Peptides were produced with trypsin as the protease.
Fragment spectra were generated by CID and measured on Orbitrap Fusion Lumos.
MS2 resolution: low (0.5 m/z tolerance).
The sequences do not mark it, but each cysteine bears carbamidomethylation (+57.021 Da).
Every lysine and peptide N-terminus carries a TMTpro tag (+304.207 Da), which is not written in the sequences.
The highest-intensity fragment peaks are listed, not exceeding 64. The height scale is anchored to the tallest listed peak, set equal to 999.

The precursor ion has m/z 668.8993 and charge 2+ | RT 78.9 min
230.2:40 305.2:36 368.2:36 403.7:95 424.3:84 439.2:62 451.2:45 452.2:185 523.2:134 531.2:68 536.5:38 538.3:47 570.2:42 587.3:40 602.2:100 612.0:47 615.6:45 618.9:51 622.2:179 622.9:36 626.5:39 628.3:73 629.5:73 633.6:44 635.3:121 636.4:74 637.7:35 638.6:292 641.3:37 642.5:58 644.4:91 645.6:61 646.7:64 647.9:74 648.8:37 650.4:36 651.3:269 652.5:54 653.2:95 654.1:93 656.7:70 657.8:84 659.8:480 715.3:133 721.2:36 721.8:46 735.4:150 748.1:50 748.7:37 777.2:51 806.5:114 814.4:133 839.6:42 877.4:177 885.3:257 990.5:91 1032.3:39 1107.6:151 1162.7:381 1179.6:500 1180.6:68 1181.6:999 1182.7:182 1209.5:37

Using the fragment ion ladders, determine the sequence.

The uncharged mass of the precursor at m/z 668.8993 (2+) is 1335.784 Da.

From the C-terminus, the y series, with water plus one proton (19.018) as its origin:
y(n) 531.2: +512.2 = a gap, not read here
y(n) 602.2: +71.0 = A
y(n) 715.3: +113.1 = L/I
y(n) 814.4: +99.1 = V
y(n) 885.3: +70.9 = A
How far from the last y ion to MH+? 451.5 = F with the terminal +304.21

b series | from N-terminus | start H+ (1.007):
b1 452.2: +451.2 = F with the terminal +304.21
b2 523.2: +71.0 = A
b3 622.2: +99.0 = V
b4 735.4: +113.2 = L/I
b5 806.5: +71.1 = A
b6 877.4: +70.9 = A
b7 990.5: +113.1 = L/I
b9 1162.7: +172.2 = a gap, perhaps A + T, or D + G
Last b ion to whole peptide (MH+, less water): 156.1 = R

Partial sequence: FAVLAAL[172.2 Da]R. L is written for L/I.

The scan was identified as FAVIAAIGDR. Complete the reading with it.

172.2 Da is GD, whose residues add up to 172.048.
The peptide's calculated mass is 1335.784 Da.

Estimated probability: 99%
Labelled peaks:
y5: 531.2
y6: 602.2
y7: 715.3
y8: 814.4
y9: 885.3
b1: 452.2
b2: 523.2
b3: 622.2
b4: 735.4
b5: 806.5
b6: 877.4
b7: 990.5
b9: 1162.7
a1: 424.3
p-H2O++: 659.8